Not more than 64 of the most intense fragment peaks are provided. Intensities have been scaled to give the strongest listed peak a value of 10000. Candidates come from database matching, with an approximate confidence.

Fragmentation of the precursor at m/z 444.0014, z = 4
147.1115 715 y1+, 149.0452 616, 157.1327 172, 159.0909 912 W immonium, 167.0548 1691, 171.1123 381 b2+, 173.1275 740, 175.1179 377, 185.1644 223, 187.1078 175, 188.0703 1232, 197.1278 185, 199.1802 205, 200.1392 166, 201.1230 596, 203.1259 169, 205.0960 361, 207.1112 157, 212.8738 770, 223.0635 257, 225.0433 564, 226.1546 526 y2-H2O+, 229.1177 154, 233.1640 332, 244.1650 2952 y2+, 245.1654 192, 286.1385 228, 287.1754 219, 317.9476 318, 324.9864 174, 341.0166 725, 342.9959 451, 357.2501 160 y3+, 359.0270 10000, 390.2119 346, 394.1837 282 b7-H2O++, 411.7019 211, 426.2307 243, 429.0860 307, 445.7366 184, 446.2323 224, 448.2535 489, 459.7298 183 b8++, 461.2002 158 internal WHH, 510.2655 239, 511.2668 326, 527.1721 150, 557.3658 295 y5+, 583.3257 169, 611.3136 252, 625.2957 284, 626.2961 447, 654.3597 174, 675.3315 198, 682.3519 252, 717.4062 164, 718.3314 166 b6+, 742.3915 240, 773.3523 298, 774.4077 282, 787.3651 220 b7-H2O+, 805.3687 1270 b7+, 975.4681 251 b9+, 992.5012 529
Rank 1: AVWHHSSIGQLSLIPK (very strong)
PTMs: none
Calculated mass: 1771.9733 Da
Error: +1.8 ppm
Cleavages seen: 9 of 15
Protein match: Mediator of RNA polymerase II transcription subunit 23 (MED23, Q9ULK4)
Taxon: Homo sapiens
Specificity: one end was not made by the enzyme
Order not shown by the fragments: A1-V2, W3-S6, Q10-L11, S12-L13

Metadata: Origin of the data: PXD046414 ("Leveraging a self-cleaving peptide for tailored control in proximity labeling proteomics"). The origin of the sample is Homo sapiens. The sample: material: cells; extract: streptavidin pull-down of biotinylated proteins. Proteins were proteolysed with trypsin. Data were collected on Q Exactive HF. Fragment peaks have been charge-reduced to 1+ wherever their charge could be determined.